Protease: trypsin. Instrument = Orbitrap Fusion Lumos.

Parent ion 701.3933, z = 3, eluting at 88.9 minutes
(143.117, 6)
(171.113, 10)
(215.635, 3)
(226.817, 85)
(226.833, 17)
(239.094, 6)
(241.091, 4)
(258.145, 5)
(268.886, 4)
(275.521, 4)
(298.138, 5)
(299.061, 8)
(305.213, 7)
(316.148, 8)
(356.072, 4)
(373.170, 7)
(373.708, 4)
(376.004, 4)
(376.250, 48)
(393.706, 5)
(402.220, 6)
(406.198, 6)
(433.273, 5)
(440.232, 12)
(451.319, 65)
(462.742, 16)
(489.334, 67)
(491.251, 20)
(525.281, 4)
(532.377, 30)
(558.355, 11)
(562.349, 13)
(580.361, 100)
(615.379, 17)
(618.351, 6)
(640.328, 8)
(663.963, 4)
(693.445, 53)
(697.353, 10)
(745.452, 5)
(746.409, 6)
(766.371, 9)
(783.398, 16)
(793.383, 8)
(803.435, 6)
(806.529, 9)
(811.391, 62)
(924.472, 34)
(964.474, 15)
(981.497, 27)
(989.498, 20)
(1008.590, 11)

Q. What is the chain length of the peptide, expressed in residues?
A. It contains 14 residues.

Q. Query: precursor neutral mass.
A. In daltons, 2101.158, from (m/z − 1.00728) × 3.

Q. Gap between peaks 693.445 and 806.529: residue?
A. Peak-to-peak difference 113.084; matches leucine or isoleucine (L/I), residue mass 113.084.

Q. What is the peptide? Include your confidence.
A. [TMTpro]-ALC[Trioxidation]GNLGISDLLEK[TMTpro]
Estimated confidence: highly likely, 90%
Not ruled out: n/a

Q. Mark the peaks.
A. 143.117 internal-LG-CO, 171.113 internal-LG, 258.145 internal-GIS, 298.138 internal-ISD-H2O, 305.213 tag ion, 316.148 internal-ISD, 373.170 internal-GISD, 376.250 b1, 451.319 y1, 489.334 b2, 562.349 y2-H2O, 580.361 y2, 640.328 b3, 693.445 y3, 697.353 b4, 783.398 a5, 793.383 b5-H2O, 806.529 y4, 811.391 b5, 924.472 b6, 964.474 b7-NH3, 981.497 b7, 1008.590 y6

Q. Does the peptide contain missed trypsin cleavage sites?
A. Missed sites: 0.

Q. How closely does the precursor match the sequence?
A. From the calculated m/z, 701.3935, an error of -0.3 ppm follows.